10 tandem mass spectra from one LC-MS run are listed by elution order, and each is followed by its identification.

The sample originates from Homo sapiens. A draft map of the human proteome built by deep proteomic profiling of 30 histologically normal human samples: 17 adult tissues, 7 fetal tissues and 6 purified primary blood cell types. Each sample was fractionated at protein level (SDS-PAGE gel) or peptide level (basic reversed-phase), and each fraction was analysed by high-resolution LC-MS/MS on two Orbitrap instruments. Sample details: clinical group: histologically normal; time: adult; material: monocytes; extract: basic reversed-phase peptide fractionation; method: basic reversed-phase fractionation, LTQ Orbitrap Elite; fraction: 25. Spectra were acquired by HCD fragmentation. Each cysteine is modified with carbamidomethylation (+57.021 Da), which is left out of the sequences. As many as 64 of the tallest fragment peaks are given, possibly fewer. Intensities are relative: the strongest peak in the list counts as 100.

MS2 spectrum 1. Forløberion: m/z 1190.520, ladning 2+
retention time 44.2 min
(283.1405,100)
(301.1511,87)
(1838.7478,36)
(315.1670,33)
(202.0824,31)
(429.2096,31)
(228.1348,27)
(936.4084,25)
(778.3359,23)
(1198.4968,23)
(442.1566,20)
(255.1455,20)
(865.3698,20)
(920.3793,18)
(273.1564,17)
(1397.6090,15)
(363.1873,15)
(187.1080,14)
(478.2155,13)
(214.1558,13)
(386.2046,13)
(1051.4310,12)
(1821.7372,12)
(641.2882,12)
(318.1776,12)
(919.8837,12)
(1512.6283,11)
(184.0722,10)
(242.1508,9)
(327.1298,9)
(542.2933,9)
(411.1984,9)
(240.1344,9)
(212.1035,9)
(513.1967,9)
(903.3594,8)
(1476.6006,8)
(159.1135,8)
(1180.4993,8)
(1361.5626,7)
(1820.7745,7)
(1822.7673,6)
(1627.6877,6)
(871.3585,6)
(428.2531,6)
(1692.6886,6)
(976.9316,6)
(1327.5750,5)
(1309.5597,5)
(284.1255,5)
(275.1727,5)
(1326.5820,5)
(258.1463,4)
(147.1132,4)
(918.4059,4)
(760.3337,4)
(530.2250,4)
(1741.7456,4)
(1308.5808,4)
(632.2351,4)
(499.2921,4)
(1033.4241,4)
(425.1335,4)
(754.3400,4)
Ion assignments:
y1 +K 147.1132
y3 +SE 363.1873
y4 +D 478.2155
y6 +HY 778.3359
y7 +S 865.3698
y8 +A 936.4084
y9 +D 1051.4310
y10 +F 1198.4968
y12 +AQ 1397.6090
y13 +D 1512.6283
y15²⁺ +ND 871.3585
y16 +P 1838.7478
y16²⁺ 919.8837
b2 +(carb)-AS 202.0824
b3 +V 301.1511
b4 +Q 429.2096
b5 +L 542.2933
y2-H2O 258.1463
y6-H2O 760.3337
y8-H2O 918.4059
y9-H2O 1033.4241
y10-H2O 1180.4993
y16-NH3 1821.7372
b2-H2O 184.0722
b3-H2O 283.1405
b4-H2O 411.1984
a3 273.1564
internal SV-CO 159.1135
internal SV 187.1080
internal PN 212.1035
internal QL-CO 214.1558
internal VQ 228.1348
internal QL 242.1508
internal SVQ 315.1670
internal PND 327.1298
internal SVQL 428.2531
internal PNDD 442.1566
internal PNDDA 513.1967
y16²⁺ isotope 920.3793
Assignment: (carb)-ASVQLPNDDAQFDASHYDSEK
Conf.: almost certain
Intensity explained: 81%
Residues the ladder does not order: A1-S2, N7-D8, A10-Q11, H16-Y17, S19-E20

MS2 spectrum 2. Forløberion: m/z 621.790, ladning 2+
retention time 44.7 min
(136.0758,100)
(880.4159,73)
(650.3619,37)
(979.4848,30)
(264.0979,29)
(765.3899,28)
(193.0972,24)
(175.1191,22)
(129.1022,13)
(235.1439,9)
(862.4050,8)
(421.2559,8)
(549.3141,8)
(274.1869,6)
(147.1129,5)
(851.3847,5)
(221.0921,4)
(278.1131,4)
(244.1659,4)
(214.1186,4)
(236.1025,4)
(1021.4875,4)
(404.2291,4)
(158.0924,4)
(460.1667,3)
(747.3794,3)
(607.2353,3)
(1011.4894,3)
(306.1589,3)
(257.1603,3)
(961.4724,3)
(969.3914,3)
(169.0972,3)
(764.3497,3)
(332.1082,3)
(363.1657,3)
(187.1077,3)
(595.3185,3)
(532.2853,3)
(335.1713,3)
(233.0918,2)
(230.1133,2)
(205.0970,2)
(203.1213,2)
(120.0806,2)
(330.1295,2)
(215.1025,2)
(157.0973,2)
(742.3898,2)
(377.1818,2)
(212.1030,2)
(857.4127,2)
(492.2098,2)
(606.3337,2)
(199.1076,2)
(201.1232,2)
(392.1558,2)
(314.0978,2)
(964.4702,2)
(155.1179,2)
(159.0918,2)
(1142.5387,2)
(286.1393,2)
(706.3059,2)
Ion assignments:
y1 +R 175.1191
y2 +V 274.1869
y3 +F 421.2559
y4 +Q 549.3141
y5 +T 650.3619
y6 +D 765.3899
y7 +D 880.4159
y8 +V 979.4848
y9 +Y 1142.5387
b2 +(carb)-GY 264.0979
b3 +V 363.1657
b8 969.3914
y1-NH3 158.0924
y2-NH3 257.1603
y3-NH3 404.2291
y4-NH3 532.2853
y6-H2O 747.3794
y7-H2O 862.4050
y8-H2O 961.4724
a2 236.1025
a3 335.1713
internal VD-CO 187.1077
internal TQ-H2O 212.1030
internal VD 215.1025
internal TQ 230.1133
internal DDT-H2O 314.0978
internal VDD 330.1295
internal DDT 332.1082
internal TQF 377.1818
internal DDTQ 460.1667
internal DTQF 492.2098
F immonium 120.0806
Y immonium 136.0758
Assignment: (carb)-GYVDDTQFVR
Conf.: almost certain
Intensity explained: 77%
Residues the ladder does not order: none

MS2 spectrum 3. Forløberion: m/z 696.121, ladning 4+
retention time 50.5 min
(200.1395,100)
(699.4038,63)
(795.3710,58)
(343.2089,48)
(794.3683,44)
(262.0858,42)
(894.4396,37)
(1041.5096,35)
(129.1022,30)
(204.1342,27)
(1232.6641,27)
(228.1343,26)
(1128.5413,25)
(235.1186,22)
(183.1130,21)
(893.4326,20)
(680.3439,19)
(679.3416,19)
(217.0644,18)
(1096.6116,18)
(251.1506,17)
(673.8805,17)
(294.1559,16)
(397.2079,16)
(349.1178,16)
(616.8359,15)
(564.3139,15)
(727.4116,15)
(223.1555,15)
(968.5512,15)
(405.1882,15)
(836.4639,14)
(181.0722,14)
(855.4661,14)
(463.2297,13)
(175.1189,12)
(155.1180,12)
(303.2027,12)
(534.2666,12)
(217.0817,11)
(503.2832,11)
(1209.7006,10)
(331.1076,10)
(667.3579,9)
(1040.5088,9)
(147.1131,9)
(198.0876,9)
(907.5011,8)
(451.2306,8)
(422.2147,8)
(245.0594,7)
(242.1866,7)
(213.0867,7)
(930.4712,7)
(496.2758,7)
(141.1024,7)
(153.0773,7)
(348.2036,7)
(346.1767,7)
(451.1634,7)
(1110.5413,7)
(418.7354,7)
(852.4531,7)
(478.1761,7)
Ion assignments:
y1 +K 147.1131
y2 +G 204.1342
y3 +V 303.2027
y5 +AE 503.2832
y7 +PV 699.4038
y8 +H 836.4639
y8²⁺ 418.7354
y9 +A 907.5011
y12 +PDL 1232.6641
y12²⁺ 616.8359
y13²⁺ +T 667.3579
b2 +NL 228.1343
y1-H2O 129.1022
a2 200.1395
internal PFT 346.1767
internal PHI 348.2036
internal PDLA 397.2079
internal PHIN(deam) 463.2297
internal PVAEV 496.2758
internal PDLAH 534.2666
Assignment: NLSELKPHIN(deam)GPFTPDLAHPVAEVGK
Conf.: highly likely
Intensity explained: 36%
Residues the ladder does not order: N1-L2, S3-F13, P15-L17, P20-V21, A22-E23

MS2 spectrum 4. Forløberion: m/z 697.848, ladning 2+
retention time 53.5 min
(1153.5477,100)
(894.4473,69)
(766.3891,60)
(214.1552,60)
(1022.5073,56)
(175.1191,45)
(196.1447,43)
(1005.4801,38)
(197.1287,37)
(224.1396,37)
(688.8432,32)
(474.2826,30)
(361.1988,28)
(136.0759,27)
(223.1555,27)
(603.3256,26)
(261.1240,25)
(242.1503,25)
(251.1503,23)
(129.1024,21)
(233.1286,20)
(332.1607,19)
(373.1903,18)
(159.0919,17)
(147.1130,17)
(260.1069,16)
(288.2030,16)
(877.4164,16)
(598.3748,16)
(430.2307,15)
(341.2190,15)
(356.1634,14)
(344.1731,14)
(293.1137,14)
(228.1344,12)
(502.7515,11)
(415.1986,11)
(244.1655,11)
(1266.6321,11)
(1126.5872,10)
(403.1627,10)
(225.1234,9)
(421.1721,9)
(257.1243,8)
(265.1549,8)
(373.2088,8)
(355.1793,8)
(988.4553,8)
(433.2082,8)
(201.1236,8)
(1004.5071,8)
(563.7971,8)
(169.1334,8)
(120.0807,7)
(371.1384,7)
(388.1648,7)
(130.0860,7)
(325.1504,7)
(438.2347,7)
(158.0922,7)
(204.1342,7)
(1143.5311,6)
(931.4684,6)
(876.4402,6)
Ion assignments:
y1 +R 175.1191
y2 +W 361.1988
y3 +I 474.2826
y4 +E 603.3256
y5 +Y 766.3891
y6 +Q 894.4473
y7 +Q 1022.5073
y8 +M 1153.5477
y9 +L 1266.6321
b2 +QL 242.1503
b3 +M 373.1903
y1-NH3 158.0922
y2-NH3 344.1731
y6-H2O 876.4402
y6-NH3 877.4164
y7-NH3 1005.4801
y7-H2O²⁺ 502.7515
b2-H2O 224.1396
b2-NH3 225.1234
b3-H2O 355.1793
b3-NH3 356.1634
a2 214.1552
p-H2O²⁺ 688.8432
internal QQ 257.1243
internal MQ 260.1069
internal YE 293.1137
internal MQQ 388.1648
internal QYE-H2O 403.1627
internal QYE 421.1721
Y immonium 136.0759
W immonium 159.0919
Assignment: QLMQQYEIWR
Conf.: almost certain
Intensity explained: 64%
Residues the ladder does not order: none

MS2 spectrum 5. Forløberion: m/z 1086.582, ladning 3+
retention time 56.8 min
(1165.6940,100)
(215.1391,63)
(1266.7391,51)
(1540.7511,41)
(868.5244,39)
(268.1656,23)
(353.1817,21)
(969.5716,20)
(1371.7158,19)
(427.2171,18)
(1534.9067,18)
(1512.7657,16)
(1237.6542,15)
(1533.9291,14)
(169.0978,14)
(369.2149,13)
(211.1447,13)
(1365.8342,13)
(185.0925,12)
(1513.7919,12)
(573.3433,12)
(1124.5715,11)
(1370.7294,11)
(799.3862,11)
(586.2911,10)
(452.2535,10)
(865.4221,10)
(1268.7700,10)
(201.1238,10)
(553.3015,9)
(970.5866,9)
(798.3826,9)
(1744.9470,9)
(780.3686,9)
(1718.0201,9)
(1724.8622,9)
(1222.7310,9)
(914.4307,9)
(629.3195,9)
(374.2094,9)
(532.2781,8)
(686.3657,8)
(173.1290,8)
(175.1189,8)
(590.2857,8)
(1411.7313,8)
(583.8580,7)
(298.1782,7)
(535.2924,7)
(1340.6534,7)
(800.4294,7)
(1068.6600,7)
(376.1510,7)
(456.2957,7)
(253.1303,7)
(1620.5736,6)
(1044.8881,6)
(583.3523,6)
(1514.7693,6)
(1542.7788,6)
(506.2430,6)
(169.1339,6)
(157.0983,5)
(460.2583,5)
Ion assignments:
y1 +R 175.1189
y4 +IAP 456.2957
y8 868.5244
y9 +T 969.5716
y10 +V 1068.6600
y11 +P 1165.6940
y11²⁺ 583.3523
y12 +T 1266.7391
y13 +V 1365.8342
y15 +PA 1533.9291
y17 +PS 1718.0201
b2 +SL 201.1238
b8 914.4307
b9²⁺ +P 506.2430
b10 +I 1124.5715
b11 +L 1237.6542
b13 +SS 1411.7313
b14 +E 1540.7511
b16 +PS 1724.8622
y26-H2O²⁺ 1370.7294
a2 173.1290
a14 1512.7657
internal SP-CO 157.0983
internal PA 169.0978
internal SP 185.0925
internal PI 211.1447
internal TL 215.1391
internal PAV 268.1656
internal VTP 298.1782
internal PSPA 353.1817
internal PAVT 369.2149
internal PSPAV 452.2535
internal PSPAVT 553.3015
y11²⁺ isotope 583.8580
Assignment: SLDSPEREPILSSEPSPAVTPVTPTTLIAPR
Conf.: almost certain
Intensity explained: 69%
Residues the ladder does not order: S1-L2, D3-E8, P15-S16, P17-A18, P24-L27, I28-P30

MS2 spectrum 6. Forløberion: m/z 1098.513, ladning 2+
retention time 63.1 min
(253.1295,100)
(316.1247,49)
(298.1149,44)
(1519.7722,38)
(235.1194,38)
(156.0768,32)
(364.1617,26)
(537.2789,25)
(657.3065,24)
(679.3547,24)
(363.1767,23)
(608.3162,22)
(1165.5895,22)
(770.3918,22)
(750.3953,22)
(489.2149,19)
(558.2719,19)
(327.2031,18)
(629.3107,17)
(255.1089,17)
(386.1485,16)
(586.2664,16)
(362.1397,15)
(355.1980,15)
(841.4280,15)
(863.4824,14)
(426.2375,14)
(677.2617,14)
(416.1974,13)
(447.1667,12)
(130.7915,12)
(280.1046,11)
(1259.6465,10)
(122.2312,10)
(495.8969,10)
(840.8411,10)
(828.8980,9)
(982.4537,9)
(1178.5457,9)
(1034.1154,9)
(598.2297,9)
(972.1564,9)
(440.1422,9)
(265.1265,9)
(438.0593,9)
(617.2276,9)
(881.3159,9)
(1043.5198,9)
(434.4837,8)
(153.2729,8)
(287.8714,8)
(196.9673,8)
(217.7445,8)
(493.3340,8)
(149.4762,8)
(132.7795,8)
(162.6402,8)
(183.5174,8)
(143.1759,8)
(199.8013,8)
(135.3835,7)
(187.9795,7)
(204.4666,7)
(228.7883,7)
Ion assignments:
y1 +H 156.0768
y2 +P 253.1295
y5 +GVQ 537.2789
y6 +A 608.3162
y7 +A 679.3547
y8 +A 750.3953
y9 +L 863.4824
y12 +CAA 1165.5895
y16 1519.7722
b3 +(carb)-NTG 316.1247
b4 +M 447.1667
b6 +ET 677.2617
y2-H2O 235.1194
y3-H2O 363.1767
y3-NH3 364.1617
b3-H2O 298.1149
internal AALA 327.2031
internal PTGV 355.1980
internal MET 362.1397
internal CAAL 416.1974
internal PTGVCA 586.2664
Assignment: (carb)-NTGMETPTGVCAALAAAGVQPH
Conf.: almost certain
Intensity explained: 56%
Residues the ladder does not order: N1-G3, E5-T6, P7-V10, C11-A13, G18-Q20

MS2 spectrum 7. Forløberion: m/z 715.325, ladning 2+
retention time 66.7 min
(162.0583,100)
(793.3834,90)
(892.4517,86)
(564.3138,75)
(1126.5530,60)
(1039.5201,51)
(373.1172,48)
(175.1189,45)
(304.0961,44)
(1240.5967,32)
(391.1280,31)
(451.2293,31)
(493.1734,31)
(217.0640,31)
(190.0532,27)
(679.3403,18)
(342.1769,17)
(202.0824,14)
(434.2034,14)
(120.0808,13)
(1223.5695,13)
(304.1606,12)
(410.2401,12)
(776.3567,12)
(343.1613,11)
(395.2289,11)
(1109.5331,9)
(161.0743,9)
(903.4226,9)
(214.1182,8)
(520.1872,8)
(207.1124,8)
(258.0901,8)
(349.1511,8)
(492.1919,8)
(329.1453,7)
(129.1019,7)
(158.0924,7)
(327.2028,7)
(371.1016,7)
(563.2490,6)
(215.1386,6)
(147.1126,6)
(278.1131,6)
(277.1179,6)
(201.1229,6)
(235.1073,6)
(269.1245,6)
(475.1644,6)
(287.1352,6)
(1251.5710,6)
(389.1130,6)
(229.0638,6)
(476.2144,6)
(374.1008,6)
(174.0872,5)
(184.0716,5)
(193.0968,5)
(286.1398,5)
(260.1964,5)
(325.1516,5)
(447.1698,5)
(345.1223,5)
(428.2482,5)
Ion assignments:
y1 +R 175.1189
y2 +E 304.1606
y3 +F 451.2293
y4 +I 564.3138
y5 +D 679.3403
y6 +N 793.3834
y7 +V 892.4517
y8 +F 1039.5201
y9 +S 1126.5530
y10 +N 1240.5967
b1 +(ac)-M(ox) 190.0532
b2 +N 304.0961
b3 +S 391.1280
y1-NH3 158.0924
y2-NH3 287.1352
y3-NH3 434.2034
y6-NH3 776.3567
y9-NH3 1109.5331
y10-NH3 1223.5695
b3-H2O 373.1172
b3-NH3 374.1008
b4-H2O 520.1872
a1 162.0583
internal NS-CO 174.0872
internal NS-H2O 184.0716
internal NS 202.0824
internal SF-CO 207.1124
internal VN 214.1182
internal SF 235.1073
internal FE 277.1179
internal VND 329.1453
internal NDI 343.1613
internal NSF 349.1511
internal FVND 476.2144
F immonium 120.0808
Assignment: (ac)-M(ox)NSFVNDIFER
Conf.: almost certain
Intensity explained: 79%
Residues the ladder does not order: none

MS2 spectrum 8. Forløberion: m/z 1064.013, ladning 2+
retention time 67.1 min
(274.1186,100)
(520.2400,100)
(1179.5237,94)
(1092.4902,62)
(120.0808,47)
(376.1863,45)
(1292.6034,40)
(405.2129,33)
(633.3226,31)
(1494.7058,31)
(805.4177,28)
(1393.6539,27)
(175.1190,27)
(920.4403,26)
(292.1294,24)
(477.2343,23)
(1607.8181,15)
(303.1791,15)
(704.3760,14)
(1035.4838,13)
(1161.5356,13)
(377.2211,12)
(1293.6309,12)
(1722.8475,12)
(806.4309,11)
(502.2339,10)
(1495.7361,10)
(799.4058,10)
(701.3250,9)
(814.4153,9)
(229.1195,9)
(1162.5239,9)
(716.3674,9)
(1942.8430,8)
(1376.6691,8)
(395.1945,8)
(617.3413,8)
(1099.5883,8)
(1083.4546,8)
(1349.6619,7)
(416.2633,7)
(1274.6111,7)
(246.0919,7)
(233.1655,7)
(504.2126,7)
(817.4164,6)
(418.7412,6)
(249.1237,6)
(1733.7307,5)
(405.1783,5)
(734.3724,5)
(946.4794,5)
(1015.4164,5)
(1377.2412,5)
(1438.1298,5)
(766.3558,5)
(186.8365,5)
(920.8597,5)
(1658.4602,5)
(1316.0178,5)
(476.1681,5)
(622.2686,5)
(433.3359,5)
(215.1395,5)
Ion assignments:
y1 +R 175.1190
y2 +Q 303.1791
y3 +I 416.2633
y5 +SN 617.3413
y6 +S 704.3760
y7 +T 805.4177
y8 +D 920.4403
y9 +D 1035.4838
y10 +G 1092.4902
y11 +S 1179.5237
y12 +L 1292.6034
y13 +T 1393.6539
y14 +T 1494.7058
b2 +(carb)-TF 292.1294
b3 +I 405.2129
b4 +D 520.2400
b5 +L 633.3226
b6 +T 734.3724
y12-H2O 1274.6111
b2-H2O 274.1186
b4-H2O 502.2339
b6-H2O 716.3674
b7-H2O 817.4164
a3 377.2211
internal LT 215.1395
internal ID 229.1195
internal FID 376.1863
F immonium 120.0808
Assignment: (carb)-TFIDLTTLSGDDTSSNIQR
Conf.: almost certain
Intensity explained: 75%
Residues the ladder does not order: T1-F2, S15-N16

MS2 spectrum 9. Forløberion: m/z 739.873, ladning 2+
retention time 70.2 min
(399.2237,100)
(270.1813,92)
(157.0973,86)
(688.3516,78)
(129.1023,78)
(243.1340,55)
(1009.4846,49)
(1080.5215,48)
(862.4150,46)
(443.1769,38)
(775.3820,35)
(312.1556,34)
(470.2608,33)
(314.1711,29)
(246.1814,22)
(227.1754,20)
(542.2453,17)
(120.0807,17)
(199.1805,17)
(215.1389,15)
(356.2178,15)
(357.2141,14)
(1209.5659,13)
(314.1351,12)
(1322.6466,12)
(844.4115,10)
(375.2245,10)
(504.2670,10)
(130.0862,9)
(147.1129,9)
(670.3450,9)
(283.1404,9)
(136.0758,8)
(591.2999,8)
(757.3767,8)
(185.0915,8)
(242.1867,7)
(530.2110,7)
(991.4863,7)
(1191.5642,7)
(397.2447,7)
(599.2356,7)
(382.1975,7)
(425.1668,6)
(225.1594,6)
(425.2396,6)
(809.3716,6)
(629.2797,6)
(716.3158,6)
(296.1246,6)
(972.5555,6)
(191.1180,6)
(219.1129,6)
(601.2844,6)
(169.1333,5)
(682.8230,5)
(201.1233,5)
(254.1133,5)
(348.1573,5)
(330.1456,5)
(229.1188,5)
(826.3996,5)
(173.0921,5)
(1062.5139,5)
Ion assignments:
y1 +K 147.1129
y2 +V 246.1814
y3 +E 375.2245
y4 +E 504.2670
y5 +S 591.2999
y6 +P 688.3516
y7 +S 775.3820
y8 +S 862.4150
y9 +F 1009.4846
y10 +A 1080.5215
y11 +E 1209.5659
y12 +L 1322.6466
b1 +(carb)-I 157.0973
b2 +L 270.1813
b3 +E 399.2237
b4 +A 470.2608
y1-NH3 130.0862
y3-H2O 357.2141
y6-H2O 670.3450
y7-H2O 757.3767
y8-H2O 844.4115
y10-H2O 1062.5139
y11-H2O 1191.5642
a1 129.1023
a2 242.1867
internal SP 185.0915
internal AF-CO 191.1180
internal EV-CO 201.1233
internal LE-CO 215.1389
internal AF 219.1129
internal EV 229.1188
internal LE 243.1340
internal PSE-H2O 296.1246
internal PSE 314.1351
internal LEA 314.1711
internal EAF-H2O 330.1456
internal EAF 348.1573
internal PSEE 443.1769
internal PSEEV 542.2453
F immonium 120.0807
Assignment: (carb)-ILEAFSSPSEEVK
Conf.: almost certain
Intensity explained: 83%
Residues the ladder does not order: none

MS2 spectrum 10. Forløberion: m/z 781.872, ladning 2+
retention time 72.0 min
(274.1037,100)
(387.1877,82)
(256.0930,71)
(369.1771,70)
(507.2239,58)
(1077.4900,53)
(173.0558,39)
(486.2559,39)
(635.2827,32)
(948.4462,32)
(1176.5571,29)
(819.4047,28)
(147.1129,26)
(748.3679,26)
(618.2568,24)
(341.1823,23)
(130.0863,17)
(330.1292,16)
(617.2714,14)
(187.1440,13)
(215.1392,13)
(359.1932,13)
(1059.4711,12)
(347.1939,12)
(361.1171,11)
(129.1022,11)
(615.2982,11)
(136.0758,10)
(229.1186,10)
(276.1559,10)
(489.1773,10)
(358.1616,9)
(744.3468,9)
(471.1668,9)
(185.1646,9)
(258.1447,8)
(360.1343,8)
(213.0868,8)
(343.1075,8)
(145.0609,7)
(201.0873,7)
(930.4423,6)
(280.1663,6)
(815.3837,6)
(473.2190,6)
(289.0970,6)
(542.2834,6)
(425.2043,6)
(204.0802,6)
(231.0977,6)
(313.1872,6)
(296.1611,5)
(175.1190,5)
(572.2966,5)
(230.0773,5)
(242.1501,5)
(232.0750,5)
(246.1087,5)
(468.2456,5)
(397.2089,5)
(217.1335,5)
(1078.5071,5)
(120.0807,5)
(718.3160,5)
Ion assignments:
y1 +K 147.1129
y2 +E 276.1559
y3 +A 347.1939
y4 +C 507.2239
y5 +Q 635.2827
y6 +I 748.3679
y7 +A 819.4047
y8 +E 948.4462
y9 +E 1077.4900
y10 +V 1176.5571
b1 +(carb)-E 173.0558
b2 +T 274.1037
b3 +L 387.1877
b4 +V 486.2559
b5 +E 615.2982
b6 +E 744.3468
b7 +A 815.3837
y1-H2O 129.1022
y1-NH3 130.0863
y2-H2O 258.1447
y5-H2O 617.2714
y5-NH3 618.2568
y8-H2O 930.4423
y9-H2O 1059.4711
b2-H2O 256.0930
b3-H2O 369.1771
b4-H2O 468.2456
a1 145.0609
a2 246.1087
a3 359.1932
internal TL-CO 187.1440
internal EA 201.0873
internal CA-CO 204.0802
internal TL 215.1392
internal VE 229.1186
internal CA 232.0750
internal IQ 242.1501
internal QC 289.0970
internal AIQ 313.1872
internal EEA 330.1292
internal CAE-H2O 343.1075
internal VEE 358.1616
internal QCA 360.1343
internal CAE 361.1171
internal AIQC 473.2190
internal QCAE 489.1773
Assignment: (carb)-ETLVEEAIQCAEK
Conf.: almost certain
Intensity explained: 89%
Residues the ladder does not order: none